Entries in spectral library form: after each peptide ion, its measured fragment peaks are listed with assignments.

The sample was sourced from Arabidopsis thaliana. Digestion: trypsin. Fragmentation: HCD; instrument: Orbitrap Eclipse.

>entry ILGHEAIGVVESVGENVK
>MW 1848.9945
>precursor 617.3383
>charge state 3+
#MZ;height;ion
120.080;0.296;
129.102;0.152;y_1-H2O
147.112;0.188;y_1
151.237;0.289;
173.128;0.139;
175.118;0.193;
201.122;0.225;internal VE-CO
229.117;0.233;internal VE
243.145;0.192;
246.181;0.113;y_2
301.114;0.149;internal GEN
360.225;0.179;y_3
388.230;0.119;
395.167;0.096;internal GHEA
400.182;0.131;internal VGEN
431.760;0.177;
446.253;0.097;
485.281;0.648;
489.270;0.127;y_4
508.251;0.116;
546.287;0.966;y_5
550.296;0.151;b_5
565.867;0.089;
580.879;0.089;
581.216;0.118;
593.341;0.120;a_6
621.333;0.302;b_6
632.347;0.108;
645.357;0.318;y_6
657.228;0.131;
663.729;0.093;
670.329;0.090;
671.739;0.104;
678.357;0.126;
689.373;0.169;
698.225;0.094;
700.741;0.262;
705.747;0.119;
706.742;0.529;
714.750;0.101;
715.254;0.187;
715.752;0.296;
732.386;0.875;y_7
734.416;0.314;b_7
756.292;0.138;
756.782;0.104;
762.286;0.137;
762.795;0.187;
763.283;0.138;
763.428;0.113;
763.777;0.145;
771.292;0.263;
771.796;0.276;
772.294;0.350;
776.409;0.215;
777.422;0.373;
779.276;0.089;
791.440;0.806;b_8
820.438;0.115;
843.413;0.171;y_8-H2O
861.428;0.813;y_8
890.508;1.000;b_9
960.490;0.182;y_9
989.570;0.225;b_10
END
ID confidence: 0.99

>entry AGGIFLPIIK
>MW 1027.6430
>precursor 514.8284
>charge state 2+
#MZ;height;ion
84.080;0.089;imm(K-NH3)
84.657;0.064;
86.096;0.829;imm(L/I)
120.080;0.176;imm(F)
129.066;0.217;b_2
129.102;0.082;y_1-H2O
143.118;0.463;
147.113;0.070;y_1
170.036;0.072;
182.485;0.078;
183.150;0.122;internal LP-CO
186.087;0.273;b_3
194.152;0.076;
194.297;0.073;
197.928;0.072;
211.144;0.186;internal LP
218.471;0.079;
233.166;0.138;internal IF-CO
260.195;0.136;y_2
261.161;0.113;internal IF
271.177;0.584;a_4
299.170;0.099;b_4
324.227;0.149;internal LPI
358.212;0.080;internal FLP
470.334;0.873;y_4
481.835;0.076;
583.419;0.270;y_5
730.485;1.000;y_6
900.587;0.113;y_8
958.614;0.109;
END
ID confidence: 0.99

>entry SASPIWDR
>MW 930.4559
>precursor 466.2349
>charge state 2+
#MZ;height;ion
84.080;0.440;
87.055;0.335;
99.737;0.429;
107.474;0.334;
131.081;0.973;a_2
152.732;0.338;
159.076;0.502;b_2
175.118;0.615;y_1
222.540;0.398;
343.684;0.729;y_5²⁺
476.225;1.000;y_3
485.284;0.700;
589.307;0.507;y_4
656.164;0.459;
686.362;0.703;y_5
END
ID confidence: 0.99

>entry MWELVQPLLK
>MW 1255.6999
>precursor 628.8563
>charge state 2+
#MZ;height;ion
87.044;0.124;
89.059;0.535;
95.049;0.039;
104.052;0.200;imm(M)
104.059;0.037;
111.044;0.062;
113.059;0.039;
120.080;0.044;
129.102;0.047;y_1-H2O
130.065;0.080;
130.086;0.058;y_1-NH3
131.070;0.083;
132.080;0.054;
133.075;0.075;
133.085;1.000;
137.059;0.054;
143.117;0.087;
147.112;0.065;y_1
155.069;0.113;
159.058;0.146;
159.091;0.155;imm(W)
170.060;0.044;
175.096;0.089;
177.112;0.329;
181.629;0.066;
185.669;0.038;
187.086;0.149;
195.121;0.093;
199.097;0.090;
211.144;0.120;internal PL
212.100;0.048;
216.100;0.049;
221.138;0.045;
228.133;0.074;internal VQ
239.148;0.158;
243.123;0.054;
245.110;0.136;
260.198;0.056;y_2
283.176;0.097;
287.150;0.077;
290.132;0.979;a_2
299.105;0.062;
316.127;0.080;internal WE
318.126;0.483;b_2
324.229;0.102;internal PLL
327.206;0.056;
371.228;0.056;
386.447;0.055;
419.227;0.070;
429.215;0.058;internal WEL
447.170;0.219;b_3
470.262;0.086;internal ELVQ
470.333;0.679;y_4
555.330;0.053;
580.380;0.084;
581.268;0.051;
581.366;0.190;y_5-NH3
598.395;0.143;y_5
697.462;0.212;y_6
810.544;0.288;y_7
898.148;0.050;
939.584;0.562;y_8
940.403;0.054;
1125.677;0.109;y_9
END
ID confidence: 0.99

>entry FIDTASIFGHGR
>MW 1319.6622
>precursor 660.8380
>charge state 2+
#MZ;height;ion
90.533;0.033;
93.376;0.025;
95.584;0.033;
108.154;0.035;
109.454;0.030;
110.071;0.090;imm(H)
111.431;0.032;
120.072;0.058;
120.080;0.630;imm(F)
125.182;0.040;
133.165;0.041;
138.329;0.045;
149.651;0.039;
175.118;0.208;y_1
181.943;0.043;
232.140;0.060;y_2
233.164;0.910;a_2
261.159;0.179;b_2
270.108;0.062;
376.186;0.156;b_3
426.219;0.130;y_4
431.882;0.057;
485.281;0.107;
530.257;0.067;b_5-H2O
571.800;0.059;
573.288;0.381;y_5
574.279;0.063;
686.371;0.203;y_6
689.366;0.068;
741.398;0.055;
773.404;0.603;y_7
776.406;0.098;
777.399;0.078;
803.378;0.076;
844.439;0.359;y_8
876.453;0.082;
945.490;0.313;y_9
996.747;0.062;
1042.513;0.078;y_10-H2O
1043.500;0.101;
1060.516;1.000;y_10
END
ID confidence: 0.99